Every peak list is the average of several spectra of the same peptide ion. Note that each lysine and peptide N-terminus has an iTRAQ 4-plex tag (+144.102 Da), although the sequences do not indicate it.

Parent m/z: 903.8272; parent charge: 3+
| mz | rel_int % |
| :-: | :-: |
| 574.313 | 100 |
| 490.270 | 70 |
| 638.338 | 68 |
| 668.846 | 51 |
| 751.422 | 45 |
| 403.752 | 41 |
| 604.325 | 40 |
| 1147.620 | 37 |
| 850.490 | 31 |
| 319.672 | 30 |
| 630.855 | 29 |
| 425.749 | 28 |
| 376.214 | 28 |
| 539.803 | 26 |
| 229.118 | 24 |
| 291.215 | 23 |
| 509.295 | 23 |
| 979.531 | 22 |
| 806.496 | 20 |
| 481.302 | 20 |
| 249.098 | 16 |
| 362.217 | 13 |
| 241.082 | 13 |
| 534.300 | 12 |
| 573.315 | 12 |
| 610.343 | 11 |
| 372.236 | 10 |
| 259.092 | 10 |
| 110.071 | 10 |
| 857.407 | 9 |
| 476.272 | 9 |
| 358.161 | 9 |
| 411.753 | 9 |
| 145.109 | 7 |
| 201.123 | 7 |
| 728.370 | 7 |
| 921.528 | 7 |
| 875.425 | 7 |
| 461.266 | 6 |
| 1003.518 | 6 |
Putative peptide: VQHEIVEVEEILPEDKNEK
Probability: 0.99
Modifications: only the fixed ones
Formula: C111[13C]9H197N28[15N]3O39
Calculated mass: 2708.4598 Da
Order not fixed by the main ion series: V1-Q2, P13-E14, N17-E18
Interpreted peaks: immonium H (110.071), whole tag (145.109), internal VE-28 (201.123), internal VE (229.118), internal EE-18 (241.082), internal EE (259.092), y1 (291.215), b4^2 (319.672), internal EVE (358.161), b2 (372.236), b5^2 (376.214), y4^2 (403.752), b6^2 (425.749), y5^2 (461.266), a3 (481.302), b7^2 (490.270), b3 (509.295), y3 (534.300), b8^2 (539.803), y7^2 (574.313), b9^2 (604.325), a4 (610.343), y8^2 (630.855), b4 (638.338), b10^2 (668.846), internal PEDKN (728.370), b5 (751.422), y4 (806.496), b6 (850.490), internal PEDKNE (857.407), y5 (921.528), b7 (979.531), y7 (1147.620)

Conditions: Biological source: Plasmodium falciparum. Precursors were fragmented using HCD.